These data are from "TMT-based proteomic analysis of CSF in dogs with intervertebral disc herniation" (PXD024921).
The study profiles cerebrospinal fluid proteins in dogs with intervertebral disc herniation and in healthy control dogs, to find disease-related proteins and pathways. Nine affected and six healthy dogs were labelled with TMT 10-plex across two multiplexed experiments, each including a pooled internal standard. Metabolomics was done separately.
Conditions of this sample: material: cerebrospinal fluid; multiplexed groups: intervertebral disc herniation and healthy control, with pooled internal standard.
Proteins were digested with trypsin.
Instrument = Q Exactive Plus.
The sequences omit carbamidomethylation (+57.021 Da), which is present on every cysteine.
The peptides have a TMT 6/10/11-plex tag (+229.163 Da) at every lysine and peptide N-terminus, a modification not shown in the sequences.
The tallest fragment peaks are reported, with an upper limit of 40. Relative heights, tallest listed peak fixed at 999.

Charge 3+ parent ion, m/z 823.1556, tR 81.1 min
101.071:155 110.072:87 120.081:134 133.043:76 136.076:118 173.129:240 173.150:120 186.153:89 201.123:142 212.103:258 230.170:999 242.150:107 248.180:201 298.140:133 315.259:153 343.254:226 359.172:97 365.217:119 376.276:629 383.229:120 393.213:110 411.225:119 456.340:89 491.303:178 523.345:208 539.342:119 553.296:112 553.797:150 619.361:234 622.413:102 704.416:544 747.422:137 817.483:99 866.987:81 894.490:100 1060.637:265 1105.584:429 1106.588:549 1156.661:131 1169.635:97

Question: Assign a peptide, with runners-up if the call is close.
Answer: ILQSTYKDPNNLVFK
Estimated probability: 0.99
Close rivals: none in contention

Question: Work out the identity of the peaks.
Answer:
101.071 → immonium Q
120.081 → immonium F
136.076 → immonium Y
230.170 → tag ion
315.259 → a1
343.254 → b1
376.276 → y1
456.340 → b2
523.345 → y2
622.413 → y3
704.416 → b8 2+
817.483 → p-NH3 3+
866.987 → b11 2+
1060.637 → y7

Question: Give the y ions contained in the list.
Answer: y1, y2, y3 and y7.